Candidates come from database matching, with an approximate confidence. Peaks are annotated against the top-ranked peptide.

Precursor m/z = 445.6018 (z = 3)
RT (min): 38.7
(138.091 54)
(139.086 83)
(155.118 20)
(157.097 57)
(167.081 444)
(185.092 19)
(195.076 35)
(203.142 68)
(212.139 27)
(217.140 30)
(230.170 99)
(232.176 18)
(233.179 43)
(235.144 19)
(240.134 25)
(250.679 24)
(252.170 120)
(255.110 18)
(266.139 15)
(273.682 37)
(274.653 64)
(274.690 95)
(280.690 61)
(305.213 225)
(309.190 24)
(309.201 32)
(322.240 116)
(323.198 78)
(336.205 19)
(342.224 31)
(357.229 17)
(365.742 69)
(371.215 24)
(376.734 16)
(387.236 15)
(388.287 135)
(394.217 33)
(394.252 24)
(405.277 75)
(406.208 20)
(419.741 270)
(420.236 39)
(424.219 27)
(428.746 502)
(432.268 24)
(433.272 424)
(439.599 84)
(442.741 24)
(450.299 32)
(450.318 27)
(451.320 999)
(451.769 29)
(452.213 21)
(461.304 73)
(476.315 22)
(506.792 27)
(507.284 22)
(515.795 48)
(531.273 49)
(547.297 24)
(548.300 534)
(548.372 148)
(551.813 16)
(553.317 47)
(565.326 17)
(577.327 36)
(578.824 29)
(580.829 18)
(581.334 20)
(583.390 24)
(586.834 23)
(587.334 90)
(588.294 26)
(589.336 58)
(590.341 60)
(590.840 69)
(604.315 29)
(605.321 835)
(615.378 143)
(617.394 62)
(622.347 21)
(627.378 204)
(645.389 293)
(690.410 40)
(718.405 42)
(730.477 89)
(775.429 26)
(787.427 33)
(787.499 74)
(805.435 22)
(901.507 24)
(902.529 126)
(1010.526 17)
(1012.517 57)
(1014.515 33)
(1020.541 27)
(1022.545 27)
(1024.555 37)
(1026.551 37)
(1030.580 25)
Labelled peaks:
451.320,y1+ +K(tmtpro)
548.372,y2+ +P
274.690,y2++
902.529,y6+
451.769,y6++
433.272,b2+ +(tmtpro)-GA
787.427,b6+
405.277,a2+
476.315,a3+
439.599,precursor-H2O+++
305.213,whole tag
Rank 1: (tmtpro)-GAAEGPPK(tmtpro)
Chance of being right: 0.75
Competing matches: none found
Observed mass: 1333.784 Da

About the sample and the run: Organism(s): Homo sapiens. Sample details: run type: fraction series; extract: Fe-NTA phosphopeptide enrichment; fraction: 16. Protein digestion was performed with trypsin. Mass spectrometer: Orbitrap Ascend. Fragmentation method: HCD.